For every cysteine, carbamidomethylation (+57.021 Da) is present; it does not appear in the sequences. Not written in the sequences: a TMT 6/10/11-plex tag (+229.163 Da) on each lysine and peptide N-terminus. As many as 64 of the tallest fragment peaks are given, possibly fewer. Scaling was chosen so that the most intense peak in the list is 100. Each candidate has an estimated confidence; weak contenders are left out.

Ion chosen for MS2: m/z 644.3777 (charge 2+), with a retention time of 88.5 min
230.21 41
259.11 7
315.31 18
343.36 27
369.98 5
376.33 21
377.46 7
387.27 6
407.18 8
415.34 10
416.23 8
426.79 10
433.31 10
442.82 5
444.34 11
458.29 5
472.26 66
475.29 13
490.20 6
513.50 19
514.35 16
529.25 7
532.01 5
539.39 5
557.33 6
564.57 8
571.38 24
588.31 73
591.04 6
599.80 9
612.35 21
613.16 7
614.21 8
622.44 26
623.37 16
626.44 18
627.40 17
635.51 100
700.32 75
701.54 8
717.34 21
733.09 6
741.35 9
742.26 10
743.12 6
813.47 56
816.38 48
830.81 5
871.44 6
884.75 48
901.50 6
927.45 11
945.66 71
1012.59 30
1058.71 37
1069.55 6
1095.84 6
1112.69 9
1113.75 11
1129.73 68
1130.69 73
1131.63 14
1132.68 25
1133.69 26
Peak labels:
ion	m/z
y4	475.29
y5	588.31
y6	717.34
y7	816.38
y8	945.66
b1	343.36
b2	472.26
b3	571.38
b4	700.32
b5	813.47
b7	1012.59
b8	1113.75
y2-NH3	259.11
y3-NH3	387.27
y4-NH3	458.29
y8-H2O	927.45
a1	315.31
a2	444.34
precursor-H2O^2	635.51
Best match: LEVELAQTR
Est. probability: 0.99
Modifications: only the fixed ones; Calculated monoisotopic mass: 1286.7397 Da; Backbone bonds with an ion: 7 of 8; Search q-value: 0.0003; Protein: Thioredoxin domain-containing protein (PAPYR_4644, A0ABQ8UM47); Protein's organism: Paratrimastix pyriformis; Neutral mass: 1286.741 Da; Stretches of unproven order: A6-Q7

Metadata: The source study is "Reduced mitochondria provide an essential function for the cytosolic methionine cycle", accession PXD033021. Sample: Paratrimastix pyriformis. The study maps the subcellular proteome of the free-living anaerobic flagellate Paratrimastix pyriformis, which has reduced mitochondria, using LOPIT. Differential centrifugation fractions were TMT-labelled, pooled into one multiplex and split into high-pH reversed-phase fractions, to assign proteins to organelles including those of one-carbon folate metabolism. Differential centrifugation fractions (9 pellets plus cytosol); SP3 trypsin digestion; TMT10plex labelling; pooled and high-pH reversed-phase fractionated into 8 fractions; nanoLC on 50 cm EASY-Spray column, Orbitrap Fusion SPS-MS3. The sample: material: cells; tmt channels: differential centrifugation subcellular fractions (LOPIT). enzyme=trypsin. Acquisition details: instrument Orbitrap Fusion, fragmentation CID. Expect fragment mass errors of up to 0.5 m/z.